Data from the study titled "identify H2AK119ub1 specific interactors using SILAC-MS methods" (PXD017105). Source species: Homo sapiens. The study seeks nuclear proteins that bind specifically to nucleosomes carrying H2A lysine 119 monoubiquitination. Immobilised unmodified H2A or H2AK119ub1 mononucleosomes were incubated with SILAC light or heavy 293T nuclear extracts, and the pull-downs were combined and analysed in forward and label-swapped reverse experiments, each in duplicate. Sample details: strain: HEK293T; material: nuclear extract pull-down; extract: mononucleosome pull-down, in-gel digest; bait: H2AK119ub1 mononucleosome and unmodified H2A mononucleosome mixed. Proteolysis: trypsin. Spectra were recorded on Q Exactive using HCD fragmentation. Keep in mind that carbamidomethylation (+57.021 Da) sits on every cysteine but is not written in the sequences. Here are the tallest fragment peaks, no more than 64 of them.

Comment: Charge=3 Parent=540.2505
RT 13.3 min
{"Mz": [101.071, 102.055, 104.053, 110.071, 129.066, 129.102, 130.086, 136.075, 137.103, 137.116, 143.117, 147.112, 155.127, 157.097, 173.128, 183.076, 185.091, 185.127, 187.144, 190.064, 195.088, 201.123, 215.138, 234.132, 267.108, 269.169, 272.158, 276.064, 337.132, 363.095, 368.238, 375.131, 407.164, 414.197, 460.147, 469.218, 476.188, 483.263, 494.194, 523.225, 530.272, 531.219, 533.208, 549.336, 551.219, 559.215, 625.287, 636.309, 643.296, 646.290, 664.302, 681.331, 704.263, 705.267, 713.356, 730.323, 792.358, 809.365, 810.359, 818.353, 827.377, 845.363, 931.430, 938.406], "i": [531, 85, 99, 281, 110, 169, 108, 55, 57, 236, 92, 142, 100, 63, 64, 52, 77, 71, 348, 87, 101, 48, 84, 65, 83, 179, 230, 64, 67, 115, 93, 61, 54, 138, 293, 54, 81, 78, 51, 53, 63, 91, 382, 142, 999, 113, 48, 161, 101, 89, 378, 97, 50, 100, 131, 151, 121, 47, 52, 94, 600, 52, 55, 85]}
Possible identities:
  HGPDSGLQPSCDVNK[Label:13C(6)15N(2)] (99%)
Mods: a heavy SILAC label on K15
Formula: C59[13C]6H103N19[15N]2O25S
Monoisotopic mass: 1617.7297 Da
Mass error: +0.0 ppm
Matched intensity: 68%
Bonds covered: 12 of 14
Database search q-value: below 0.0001
Residues whose order the peaks leave open: H1-G2, P3-D4
Annotation: 101.071 imm(Q), 110.071 imm(H), 137.116 y1-H2O, 155.127 y1, 157.097 internal PS-CO, 185.091 internal PS, 195.088 b2, 267.108 b6-H2O²⁺, 269.169 y2, 276.064 internal CD, 363.095 internal SCD, 368.238 y3, 375.131 internal CDV, 407.164 b4, 414.197 y7²⁺, 460.147 internal PSCD, 469.218 y8-H2O²⁺, 476.188 b5-H2O, 483.263 y4, 494.194 b5, 523.225 a6, 533.208 b6-H2O, 551.219 b6, 559.215 internal PSCDV, 625.287 y5-H2O, 636.309 a7, 643.296 y5, 646.290 b7-H2O, 664.302 b7, 730.323 y6, 792.358 b8, 809.365 y7-H2O, 810.359 y7-NH3, 827.377 y7, 938.406 y8-NH3